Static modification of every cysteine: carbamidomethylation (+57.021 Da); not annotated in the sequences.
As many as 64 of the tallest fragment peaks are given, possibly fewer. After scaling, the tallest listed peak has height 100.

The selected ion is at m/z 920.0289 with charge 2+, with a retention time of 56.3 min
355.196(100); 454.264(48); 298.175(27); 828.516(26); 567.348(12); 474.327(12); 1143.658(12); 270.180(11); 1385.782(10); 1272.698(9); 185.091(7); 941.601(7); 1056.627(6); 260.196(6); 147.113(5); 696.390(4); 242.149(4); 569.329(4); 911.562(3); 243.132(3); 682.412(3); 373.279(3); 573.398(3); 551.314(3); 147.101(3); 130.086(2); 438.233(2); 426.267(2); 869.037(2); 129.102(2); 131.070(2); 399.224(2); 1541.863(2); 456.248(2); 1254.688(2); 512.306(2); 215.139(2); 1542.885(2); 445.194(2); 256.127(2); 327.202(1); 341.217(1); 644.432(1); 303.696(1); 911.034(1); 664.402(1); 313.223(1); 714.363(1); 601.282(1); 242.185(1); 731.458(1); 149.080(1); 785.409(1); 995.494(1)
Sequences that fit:
1. [+42.0106]-AALGVLESDLPSAVTLLK: high, 99%
Theoretical neutral mass: 1838.0401 Da; Mass error: +1.7 ppm; Explained intensity: 91%; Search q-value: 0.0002; Organism: Homo sapiens; Measured neutral mass: 1838.043 Da
Peak assignments: y1-H2O at 129.102; y1-NH3 at 130.086; y1 at 147.113; b2 at 185.091; internal TL at 215.139; internal ALG at 242.149; y2-H2O at 242.185; internal LE at 243.132; internal PSA at 256.127; y2 at 260.196; a3 at 270.180; b3 at 298.175; a4 at 327.202; internal ALGV at 341.217; b4 at 355.196; y3 at 373.279; internal GVLE at 399.224; a5 at 426.267; internal LESD at 445.194; b5 at 454.264; y4 at 474.327; b6 at 567.348; internal PSAVTL at 569.329; y5 at 573.398; y6 at 644.432; b7 at 696.390; y7 at 731.458; y8 at 828.516; y9 at 941.601; y10 at 1056.627; y11 at 1143.658; y12-H2O at 1254.688; y12 at 1272.698; y13 at 1385.782; y15 at 1541.863

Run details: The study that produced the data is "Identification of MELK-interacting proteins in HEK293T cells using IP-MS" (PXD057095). Species of origin: Homo sapiens. Experimental condition: strain: HEK293T; material: cell lysate; extract: anti-FLAG immunoprecipitate, 3×FLAG peptide eluate; time: 48 h after transfection. The proteins were cleaved with trypsin. Instrument and fragmentation method: Q Exactive HF, HCD.